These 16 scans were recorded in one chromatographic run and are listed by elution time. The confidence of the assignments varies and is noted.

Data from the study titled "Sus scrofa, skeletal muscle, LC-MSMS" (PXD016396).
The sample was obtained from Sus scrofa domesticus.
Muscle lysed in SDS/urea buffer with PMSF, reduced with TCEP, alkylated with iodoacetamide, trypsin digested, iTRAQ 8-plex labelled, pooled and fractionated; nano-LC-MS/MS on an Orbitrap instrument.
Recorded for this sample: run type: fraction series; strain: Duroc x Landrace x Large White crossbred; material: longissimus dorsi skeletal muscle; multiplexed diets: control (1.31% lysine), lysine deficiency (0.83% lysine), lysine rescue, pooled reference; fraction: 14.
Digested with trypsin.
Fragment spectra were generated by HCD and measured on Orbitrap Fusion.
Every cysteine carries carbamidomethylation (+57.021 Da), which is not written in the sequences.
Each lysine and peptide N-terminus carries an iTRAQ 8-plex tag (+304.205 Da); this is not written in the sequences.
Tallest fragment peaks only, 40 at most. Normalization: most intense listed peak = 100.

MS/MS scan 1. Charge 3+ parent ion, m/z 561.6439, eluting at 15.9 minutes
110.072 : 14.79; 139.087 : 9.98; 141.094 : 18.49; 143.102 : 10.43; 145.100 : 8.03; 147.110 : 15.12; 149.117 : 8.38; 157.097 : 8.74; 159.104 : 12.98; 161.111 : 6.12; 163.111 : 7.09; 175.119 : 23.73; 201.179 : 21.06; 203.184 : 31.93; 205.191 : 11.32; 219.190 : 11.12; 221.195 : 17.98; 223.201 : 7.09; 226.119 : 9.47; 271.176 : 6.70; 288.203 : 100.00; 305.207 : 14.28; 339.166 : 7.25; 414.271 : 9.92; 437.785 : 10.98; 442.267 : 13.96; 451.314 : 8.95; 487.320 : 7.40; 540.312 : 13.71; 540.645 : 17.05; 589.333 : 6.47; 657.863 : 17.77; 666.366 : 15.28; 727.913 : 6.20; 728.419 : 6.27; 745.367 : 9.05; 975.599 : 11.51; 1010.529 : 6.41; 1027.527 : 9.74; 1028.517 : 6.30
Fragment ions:
imm(H): 110.07
y1: 175.12
y2-17: 271.18
y2: 288.20
a1: 414.27
b2^2: 437.79
b1: 442.27
b3^2: 487.32
prec-64^3: 540.31
prec-64^3+i: 540.65
Proposed peptides:
- HKVCM[Oxidation]DLR	0.65

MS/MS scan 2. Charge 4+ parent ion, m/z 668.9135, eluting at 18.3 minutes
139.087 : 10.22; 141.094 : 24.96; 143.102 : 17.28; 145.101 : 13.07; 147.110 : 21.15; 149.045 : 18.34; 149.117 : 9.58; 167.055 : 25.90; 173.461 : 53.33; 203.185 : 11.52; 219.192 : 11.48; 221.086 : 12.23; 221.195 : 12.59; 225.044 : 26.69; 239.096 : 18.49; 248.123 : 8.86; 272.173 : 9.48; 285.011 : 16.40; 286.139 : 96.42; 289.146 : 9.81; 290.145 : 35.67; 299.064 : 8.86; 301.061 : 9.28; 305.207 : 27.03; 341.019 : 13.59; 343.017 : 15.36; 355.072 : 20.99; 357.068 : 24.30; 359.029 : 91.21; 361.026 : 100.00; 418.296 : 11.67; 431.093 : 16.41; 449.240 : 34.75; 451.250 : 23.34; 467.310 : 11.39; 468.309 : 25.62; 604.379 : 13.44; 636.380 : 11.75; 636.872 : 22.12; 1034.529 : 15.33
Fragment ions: no assignments
Proposed peptides: none found

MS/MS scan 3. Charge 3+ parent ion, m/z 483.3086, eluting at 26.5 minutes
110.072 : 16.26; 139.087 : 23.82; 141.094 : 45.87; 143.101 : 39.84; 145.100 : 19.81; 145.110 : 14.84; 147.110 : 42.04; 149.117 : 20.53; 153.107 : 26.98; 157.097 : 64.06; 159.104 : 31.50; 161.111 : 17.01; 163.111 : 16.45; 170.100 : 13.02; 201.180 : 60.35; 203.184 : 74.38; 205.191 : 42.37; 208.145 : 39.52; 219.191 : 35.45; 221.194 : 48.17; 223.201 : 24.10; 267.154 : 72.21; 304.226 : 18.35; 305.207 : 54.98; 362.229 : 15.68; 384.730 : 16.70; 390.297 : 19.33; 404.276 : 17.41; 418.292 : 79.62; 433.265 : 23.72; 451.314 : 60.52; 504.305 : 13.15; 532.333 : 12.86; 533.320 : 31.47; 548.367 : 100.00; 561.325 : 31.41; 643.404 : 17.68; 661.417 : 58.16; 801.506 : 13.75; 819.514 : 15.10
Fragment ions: no assignments
Proposed peptides: none found

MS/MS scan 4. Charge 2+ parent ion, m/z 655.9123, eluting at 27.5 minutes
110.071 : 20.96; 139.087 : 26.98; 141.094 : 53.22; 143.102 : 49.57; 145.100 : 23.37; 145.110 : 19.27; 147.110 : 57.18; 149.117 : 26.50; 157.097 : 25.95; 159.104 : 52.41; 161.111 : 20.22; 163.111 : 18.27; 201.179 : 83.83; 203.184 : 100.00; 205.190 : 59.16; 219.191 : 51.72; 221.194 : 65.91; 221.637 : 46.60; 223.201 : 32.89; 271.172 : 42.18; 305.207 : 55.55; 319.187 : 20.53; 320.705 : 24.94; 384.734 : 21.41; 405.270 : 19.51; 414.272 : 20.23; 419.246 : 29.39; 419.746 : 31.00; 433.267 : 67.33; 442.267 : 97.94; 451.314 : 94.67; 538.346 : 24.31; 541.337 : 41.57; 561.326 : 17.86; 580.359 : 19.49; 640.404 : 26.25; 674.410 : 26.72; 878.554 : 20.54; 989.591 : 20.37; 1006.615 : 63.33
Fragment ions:
cleaved tag: 305.21
a1: 405.27
b1: 433.27
y1: 451.31
y2: 538.35
b3: 561.33
b4: 674.41
y6: 878.55
Proposed peptides:
- QAGLVSK	0.70

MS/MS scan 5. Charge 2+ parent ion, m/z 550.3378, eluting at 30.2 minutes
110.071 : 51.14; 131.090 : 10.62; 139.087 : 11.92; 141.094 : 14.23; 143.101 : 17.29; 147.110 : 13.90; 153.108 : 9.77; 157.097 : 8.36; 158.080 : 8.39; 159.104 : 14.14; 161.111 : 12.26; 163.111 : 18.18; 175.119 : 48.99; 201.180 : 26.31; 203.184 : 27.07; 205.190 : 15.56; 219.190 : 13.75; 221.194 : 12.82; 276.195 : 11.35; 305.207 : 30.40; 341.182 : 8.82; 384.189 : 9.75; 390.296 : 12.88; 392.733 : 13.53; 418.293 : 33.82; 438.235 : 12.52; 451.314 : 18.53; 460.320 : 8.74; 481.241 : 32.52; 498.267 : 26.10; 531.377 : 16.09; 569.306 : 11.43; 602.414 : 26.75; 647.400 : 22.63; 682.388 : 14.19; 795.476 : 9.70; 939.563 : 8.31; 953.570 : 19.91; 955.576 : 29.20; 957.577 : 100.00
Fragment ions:
y1: 175.12
y3-17: 384.19
a1: 390.30
b1: 418.29
y4-17: 481.24
y4: 498.27
b2: 531.38
y5: 569.31
b3: 602.41
y6: 682.39
Proposed peptides:
- IIAPPER	0.60

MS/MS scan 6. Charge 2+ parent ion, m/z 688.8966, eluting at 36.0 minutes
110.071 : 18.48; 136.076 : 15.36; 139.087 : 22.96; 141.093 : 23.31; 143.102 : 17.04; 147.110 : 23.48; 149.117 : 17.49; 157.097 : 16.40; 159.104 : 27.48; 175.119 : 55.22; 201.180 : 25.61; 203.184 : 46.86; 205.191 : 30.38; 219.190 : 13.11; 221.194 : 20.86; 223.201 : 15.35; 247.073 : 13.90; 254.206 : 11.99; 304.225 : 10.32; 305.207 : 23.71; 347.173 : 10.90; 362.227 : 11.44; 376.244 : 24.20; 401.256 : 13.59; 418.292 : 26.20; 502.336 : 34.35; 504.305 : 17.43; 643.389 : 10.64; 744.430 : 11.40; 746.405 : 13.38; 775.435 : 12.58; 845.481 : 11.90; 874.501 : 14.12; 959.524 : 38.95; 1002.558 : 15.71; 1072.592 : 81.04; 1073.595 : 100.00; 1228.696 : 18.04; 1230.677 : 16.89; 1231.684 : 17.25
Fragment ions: no assignments
Proposed peptides: unknown

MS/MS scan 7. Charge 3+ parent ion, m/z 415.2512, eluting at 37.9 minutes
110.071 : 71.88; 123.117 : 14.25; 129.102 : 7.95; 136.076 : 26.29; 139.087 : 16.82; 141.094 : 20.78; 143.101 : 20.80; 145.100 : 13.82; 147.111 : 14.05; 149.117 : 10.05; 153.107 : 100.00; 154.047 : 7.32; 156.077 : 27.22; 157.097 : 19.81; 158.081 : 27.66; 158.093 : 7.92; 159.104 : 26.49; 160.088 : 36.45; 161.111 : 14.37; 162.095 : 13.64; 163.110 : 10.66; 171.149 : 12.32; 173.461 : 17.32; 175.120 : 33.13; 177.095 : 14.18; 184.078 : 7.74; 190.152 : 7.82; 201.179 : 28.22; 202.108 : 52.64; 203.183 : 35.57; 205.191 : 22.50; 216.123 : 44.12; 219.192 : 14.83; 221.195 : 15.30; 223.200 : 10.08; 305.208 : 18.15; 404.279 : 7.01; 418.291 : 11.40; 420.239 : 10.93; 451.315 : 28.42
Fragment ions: no assignments
Proposed peptides: unidentified

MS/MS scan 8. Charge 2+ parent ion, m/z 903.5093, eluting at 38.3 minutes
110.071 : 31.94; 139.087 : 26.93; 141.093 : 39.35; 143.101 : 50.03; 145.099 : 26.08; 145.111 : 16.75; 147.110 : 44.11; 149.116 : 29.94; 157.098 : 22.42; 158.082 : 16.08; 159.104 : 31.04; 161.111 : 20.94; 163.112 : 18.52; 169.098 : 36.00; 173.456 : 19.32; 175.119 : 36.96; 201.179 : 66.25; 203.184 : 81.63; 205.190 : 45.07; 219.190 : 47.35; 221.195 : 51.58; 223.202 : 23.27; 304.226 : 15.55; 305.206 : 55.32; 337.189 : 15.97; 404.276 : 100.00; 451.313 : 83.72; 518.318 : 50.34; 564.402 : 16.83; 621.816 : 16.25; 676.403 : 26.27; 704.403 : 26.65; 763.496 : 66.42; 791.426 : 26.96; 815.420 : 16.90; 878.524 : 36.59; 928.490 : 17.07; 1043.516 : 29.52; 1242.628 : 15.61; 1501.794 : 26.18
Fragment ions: no assignments
Proposed peptides: unassigned

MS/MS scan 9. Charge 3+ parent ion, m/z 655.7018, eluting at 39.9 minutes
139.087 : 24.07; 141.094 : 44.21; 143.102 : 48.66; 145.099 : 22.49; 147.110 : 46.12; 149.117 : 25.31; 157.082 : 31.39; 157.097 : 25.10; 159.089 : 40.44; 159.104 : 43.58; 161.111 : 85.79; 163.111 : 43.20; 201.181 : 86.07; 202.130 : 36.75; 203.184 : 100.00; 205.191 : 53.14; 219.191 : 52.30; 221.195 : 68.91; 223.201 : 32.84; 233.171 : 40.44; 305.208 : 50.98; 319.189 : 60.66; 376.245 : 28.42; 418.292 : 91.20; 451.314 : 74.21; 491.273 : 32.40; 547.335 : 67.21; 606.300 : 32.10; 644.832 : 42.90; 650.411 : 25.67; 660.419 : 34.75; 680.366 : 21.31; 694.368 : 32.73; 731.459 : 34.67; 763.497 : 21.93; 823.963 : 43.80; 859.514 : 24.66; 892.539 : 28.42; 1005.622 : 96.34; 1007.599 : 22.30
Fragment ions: no assignments
Proposed peptides: none found

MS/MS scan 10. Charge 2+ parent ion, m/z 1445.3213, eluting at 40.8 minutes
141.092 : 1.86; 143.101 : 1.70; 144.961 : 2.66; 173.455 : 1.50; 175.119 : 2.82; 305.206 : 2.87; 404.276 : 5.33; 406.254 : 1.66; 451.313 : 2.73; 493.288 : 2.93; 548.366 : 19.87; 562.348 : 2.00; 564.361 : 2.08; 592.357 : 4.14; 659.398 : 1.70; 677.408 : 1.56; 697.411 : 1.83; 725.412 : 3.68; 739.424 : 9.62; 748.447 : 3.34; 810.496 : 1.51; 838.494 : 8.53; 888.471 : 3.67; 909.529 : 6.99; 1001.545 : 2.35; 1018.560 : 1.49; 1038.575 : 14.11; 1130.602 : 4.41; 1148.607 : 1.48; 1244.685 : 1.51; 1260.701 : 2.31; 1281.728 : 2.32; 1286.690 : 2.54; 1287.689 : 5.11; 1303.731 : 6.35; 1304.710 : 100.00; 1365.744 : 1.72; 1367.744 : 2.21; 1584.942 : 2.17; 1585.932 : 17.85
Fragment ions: no assignments
Proposed peptides: unknown

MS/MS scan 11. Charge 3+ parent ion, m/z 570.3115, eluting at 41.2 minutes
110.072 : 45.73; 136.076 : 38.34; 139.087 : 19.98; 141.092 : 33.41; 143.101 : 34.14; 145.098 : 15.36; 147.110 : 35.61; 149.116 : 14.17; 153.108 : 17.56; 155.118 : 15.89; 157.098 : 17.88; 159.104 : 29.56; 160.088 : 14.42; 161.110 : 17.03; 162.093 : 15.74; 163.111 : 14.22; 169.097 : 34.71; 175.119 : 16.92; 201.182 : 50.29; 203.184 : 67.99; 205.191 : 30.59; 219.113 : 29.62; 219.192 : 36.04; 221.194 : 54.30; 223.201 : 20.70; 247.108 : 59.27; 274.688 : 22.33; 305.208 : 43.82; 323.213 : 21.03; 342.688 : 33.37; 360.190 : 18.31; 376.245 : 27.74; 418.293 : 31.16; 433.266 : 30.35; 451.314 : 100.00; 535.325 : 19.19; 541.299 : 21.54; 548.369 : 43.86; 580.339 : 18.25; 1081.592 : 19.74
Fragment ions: no assignments
Proposed peptides: none found

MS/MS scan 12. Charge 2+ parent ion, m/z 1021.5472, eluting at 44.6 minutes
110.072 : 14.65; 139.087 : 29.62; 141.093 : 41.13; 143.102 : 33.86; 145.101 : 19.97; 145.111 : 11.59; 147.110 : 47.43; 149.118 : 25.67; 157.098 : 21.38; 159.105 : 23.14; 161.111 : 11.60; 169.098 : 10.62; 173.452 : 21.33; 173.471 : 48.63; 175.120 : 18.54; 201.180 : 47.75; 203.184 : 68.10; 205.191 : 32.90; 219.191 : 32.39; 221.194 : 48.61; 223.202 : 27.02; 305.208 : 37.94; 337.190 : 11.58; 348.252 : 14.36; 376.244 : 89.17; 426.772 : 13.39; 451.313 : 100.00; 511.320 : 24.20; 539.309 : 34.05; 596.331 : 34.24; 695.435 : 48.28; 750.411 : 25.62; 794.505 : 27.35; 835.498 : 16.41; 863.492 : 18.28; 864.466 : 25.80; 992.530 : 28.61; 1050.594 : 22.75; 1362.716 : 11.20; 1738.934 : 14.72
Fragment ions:
a1: 348.25
b1: 376.24
y1: 451.31
a2: 511.32
b2: 539.31
b3: 596.33
b5: 750.41
a6: 835.50
b6: 863.49
b7: 992.53
y7: 1050.59
Proposed peptides:
- AYGPGIEPTGNMVK	0.70

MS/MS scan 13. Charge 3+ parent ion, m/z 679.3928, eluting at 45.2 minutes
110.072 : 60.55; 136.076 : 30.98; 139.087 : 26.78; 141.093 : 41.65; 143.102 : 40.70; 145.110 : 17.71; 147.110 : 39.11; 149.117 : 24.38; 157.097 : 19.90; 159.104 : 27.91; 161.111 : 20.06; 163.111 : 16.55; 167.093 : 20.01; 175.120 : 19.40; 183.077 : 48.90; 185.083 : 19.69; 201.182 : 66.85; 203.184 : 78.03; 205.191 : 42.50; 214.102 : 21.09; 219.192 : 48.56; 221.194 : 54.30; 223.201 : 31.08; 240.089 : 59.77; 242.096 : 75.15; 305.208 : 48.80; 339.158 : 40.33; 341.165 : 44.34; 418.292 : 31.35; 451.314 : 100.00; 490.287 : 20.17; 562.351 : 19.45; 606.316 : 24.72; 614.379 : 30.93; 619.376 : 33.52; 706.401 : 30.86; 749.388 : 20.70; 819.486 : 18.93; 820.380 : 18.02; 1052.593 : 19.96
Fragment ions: no assignments
Proposed peptides: unidentified

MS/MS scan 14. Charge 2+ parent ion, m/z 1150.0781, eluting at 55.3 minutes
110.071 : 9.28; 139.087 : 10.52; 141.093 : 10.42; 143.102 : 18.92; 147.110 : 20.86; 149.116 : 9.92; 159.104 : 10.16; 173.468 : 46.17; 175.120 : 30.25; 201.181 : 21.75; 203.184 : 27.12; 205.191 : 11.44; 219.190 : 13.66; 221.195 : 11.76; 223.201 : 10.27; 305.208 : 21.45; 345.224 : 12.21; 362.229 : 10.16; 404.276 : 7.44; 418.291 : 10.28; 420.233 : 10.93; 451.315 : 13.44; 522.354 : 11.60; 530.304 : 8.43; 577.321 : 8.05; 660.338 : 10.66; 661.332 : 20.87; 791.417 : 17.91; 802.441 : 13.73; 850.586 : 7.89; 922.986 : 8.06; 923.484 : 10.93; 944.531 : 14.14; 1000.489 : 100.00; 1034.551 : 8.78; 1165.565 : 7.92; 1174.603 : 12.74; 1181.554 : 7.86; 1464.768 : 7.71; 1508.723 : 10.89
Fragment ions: no assignments
Proposed peptides: not identified

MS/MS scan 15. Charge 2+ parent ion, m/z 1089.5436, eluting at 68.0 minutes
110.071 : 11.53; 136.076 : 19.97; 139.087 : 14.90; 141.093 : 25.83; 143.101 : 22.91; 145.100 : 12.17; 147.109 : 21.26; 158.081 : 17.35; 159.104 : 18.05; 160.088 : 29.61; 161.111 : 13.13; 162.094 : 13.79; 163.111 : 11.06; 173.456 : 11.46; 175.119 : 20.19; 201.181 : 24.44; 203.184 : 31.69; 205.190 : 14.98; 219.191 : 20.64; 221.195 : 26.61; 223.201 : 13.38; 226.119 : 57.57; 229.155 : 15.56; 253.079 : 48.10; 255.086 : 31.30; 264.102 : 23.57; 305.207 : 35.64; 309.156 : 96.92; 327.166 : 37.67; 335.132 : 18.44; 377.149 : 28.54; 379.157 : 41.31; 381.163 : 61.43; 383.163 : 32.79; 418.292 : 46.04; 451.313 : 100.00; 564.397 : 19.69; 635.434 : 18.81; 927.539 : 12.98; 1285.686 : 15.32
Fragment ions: no assignments
Proposed peptides: unassigned

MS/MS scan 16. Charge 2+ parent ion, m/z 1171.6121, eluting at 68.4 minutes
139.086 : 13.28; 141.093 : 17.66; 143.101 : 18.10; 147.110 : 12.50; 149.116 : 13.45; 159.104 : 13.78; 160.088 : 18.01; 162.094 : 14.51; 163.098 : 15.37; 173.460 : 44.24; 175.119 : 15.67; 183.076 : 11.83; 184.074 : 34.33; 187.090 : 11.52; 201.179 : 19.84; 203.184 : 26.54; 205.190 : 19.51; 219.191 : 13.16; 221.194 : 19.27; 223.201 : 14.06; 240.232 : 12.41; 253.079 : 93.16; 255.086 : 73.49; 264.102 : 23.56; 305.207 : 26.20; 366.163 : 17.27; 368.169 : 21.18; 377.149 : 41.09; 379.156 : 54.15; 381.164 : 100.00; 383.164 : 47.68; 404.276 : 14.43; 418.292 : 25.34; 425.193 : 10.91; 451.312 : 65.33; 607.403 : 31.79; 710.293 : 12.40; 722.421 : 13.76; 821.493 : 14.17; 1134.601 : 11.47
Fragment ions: no assignments
Proposed peptides: unassigned